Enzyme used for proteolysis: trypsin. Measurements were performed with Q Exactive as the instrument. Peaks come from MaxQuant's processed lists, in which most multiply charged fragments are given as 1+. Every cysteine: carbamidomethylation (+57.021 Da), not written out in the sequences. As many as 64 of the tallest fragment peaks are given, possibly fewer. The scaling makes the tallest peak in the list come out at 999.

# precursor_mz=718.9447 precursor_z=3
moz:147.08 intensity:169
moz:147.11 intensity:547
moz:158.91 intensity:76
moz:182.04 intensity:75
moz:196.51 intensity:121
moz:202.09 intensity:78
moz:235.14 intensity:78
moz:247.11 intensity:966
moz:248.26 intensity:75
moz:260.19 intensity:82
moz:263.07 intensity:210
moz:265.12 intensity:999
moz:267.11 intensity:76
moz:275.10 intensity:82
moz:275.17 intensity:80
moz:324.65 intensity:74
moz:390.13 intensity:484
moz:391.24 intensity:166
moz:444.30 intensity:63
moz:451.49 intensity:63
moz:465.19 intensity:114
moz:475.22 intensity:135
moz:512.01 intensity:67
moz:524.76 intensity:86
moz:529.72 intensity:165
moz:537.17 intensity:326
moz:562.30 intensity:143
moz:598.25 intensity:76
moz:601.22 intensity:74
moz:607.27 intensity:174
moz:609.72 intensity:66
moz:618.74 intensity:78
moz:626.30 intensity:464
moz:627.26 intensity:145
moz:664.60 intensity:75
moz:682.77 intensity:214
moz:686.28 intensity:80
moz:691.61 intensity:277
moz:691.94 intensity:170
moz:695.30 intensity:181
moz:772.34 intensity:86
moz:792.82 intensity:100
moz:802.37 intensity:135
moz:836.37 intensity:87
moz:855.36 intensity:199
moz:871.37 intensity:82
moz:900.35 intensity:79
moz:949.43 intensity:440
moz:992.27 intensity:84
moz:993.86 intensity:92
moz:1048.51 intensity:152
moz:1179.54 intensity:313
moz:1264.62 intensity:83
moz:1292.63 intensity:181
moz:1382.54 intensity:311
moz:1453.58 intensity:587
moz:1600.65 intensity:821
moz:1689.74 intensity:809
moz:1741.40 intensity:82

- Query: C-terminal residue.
  It is lysine (K).

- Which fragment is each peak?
  - a2, 265.12
- y13, 1600.65
- y12, 1453.58
- y1, 147.11
- b3-H2O, 390.13
- y5, 626.30
- b4-H2O, 537.17
- y11, 1382.54
- y11-H2O(2+), 682.77
- int(DM[Oxidation]), 263.07
- y7, 855.36
- y10(2+), 627.26
- b2-H2O, 275.10
- y2, 275.17
- y10-NH3(2+), 618.74

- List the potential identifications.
  EYDM[Oxidation]FAEHTCNDFGM[Oxidation]QK
Conf.: very strong

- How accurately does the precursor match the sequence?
  The m/z calculates to 718.9449, so the error is -0.3 ppm.

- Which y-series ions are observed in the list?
  y1, y2, y5, y7, y10, y11, y12 and y13.

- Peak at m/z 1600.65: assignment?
  The identity of the m/z 1600.65 peak is y13: the last 13 residues (FAEHTCNDFGMQK), charge 1+.